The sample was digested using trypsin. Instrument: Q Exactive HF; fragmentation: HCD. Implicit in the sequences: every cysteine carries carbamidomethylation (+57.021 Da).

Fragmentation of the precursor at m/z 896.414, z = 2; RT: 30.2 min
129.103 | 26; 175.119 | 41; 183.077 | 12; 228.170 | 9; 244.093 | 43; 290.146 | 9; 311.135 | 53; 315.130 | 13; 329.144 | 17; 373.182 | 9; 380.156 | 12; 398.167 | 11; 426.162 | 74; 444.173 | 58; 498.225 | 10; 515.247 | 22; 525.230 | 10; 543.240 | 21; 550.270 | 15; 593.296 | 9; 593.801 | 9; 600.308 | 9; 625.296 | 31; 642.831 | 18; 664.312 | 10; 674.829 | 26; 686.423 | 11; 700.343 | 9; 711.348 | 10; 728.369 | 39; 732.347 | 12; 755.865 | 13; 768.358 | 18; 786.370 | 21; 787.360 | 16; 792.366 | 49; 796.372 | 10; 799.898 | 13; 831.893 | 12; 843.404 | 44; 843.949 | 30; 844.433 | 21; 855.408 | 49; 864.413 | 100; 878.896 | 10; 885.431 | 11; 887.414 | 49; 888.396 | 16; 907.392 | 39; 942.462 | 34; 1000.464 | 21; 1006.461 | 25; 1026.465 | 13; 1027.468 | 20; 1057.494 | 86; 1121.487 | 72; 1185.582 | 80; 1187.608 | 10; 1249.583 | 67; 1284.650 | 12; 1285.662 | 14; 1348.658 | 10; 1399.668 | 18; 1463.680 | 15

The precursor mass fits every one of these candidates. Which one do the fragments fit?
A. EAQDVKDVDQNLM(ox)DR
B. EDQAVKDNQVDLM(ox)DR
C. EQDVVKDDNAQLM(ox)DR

Candidate A, EAQDVKDVDQNLM(ox)DR.

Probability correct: 99%
Fragment ions:
y1 175.12
b2-H2O 183.08
int. VK 228.17
int. QD 244.09
y2 290.15
b3-H2O 311.14
int. AQD 315.13
b3 329.14
y3-CH4SO 373.18
b4-H2O 426.16
b4 444.17
a5 515.25
b5-H2O 525.23
b5 543.24
y4 550.27
y10-CH4SO++ 593.30
y10-CH4SO++ 13C 593.80
y5-CH4SO 600.31
y10++ 625.30
y11-CH4SO++ 642.83
y5 664.31
y11++ 674.83
y12-CH4SO++ 700.34
y6-CH4SO 728.37
y12++ 732.35
b7-H2O 768.36
b7 786.37
y13-H2O++ 787.36
y6 792.37
y13++ 796.37
y14++ 831.89
precursor-CH4SO++ 864.41
b8 885.43
precursor-H2O++ 887.41
y7 907.39
y8-CH4SO 942.46
b9 1000.46
y8 1006.46
y9-CH4SO 1057.49
y9 1121.49
y10-CH4SO 1185.58
y10 1249.58
y11-CH4SO 1284.65
y11-CH4SO 13C 1285.66
y11 1348.66
y12 1463.68